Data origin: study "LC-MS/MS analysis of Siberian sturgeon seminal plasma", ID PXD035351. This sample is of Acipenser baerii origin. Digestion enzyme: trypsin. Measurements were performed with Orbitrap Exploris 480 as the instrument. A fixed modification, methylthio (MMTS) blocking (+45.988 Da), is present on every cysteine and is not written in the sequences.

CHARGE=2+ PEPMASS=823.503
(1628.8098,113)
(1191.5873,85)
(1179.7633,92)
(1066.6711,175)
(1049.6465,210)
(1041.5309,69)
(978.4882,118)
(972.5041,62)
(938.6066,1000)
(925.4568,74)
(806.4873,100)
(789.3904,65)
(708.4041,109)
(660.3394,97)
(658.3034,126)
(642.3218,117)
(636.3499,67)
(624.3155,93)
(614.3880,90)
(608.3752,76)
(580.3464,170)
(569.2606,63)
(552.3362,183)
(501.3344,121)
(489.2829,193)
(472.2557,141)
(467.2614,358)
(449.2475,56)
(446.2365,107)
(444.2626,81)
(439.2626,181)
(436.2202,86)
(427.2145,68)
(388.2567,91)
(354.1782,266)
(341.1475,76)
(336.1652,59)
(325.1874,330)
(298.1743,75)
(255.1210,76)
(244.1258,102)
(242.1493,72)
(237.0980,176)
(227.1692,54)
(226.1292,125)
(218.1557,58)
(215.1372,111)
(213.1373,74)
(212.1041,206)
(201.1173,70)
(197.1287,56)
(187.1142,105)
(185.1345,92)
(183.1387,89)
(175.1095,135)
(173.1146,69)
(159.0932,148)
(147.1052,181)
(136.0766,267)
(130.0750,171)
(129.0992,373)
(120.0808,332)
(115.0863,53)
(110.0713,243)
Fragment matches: 110.07 is imm(H); 237.10 is b(2)-H2O; 242.15 is GIA internal; 325.19 is PQV internal; 336.17 is b(3)-H2O; 354.18 is b(3); 388.26 is y(4); 449.25 is b(4)-H2O; 467.26 is b(4); 501.33 is y(5); 580.35 is b(5); 608.38 is PQVILG internal; 708.40 is b(6); 938.61 is y(9); 1049.65 is y(10)-NH3; 1066.67 is y(10); 1179.76 is y(11)
Shortlist: {"TH[+15.9949]VLLQPQVILGIAK": 0.40}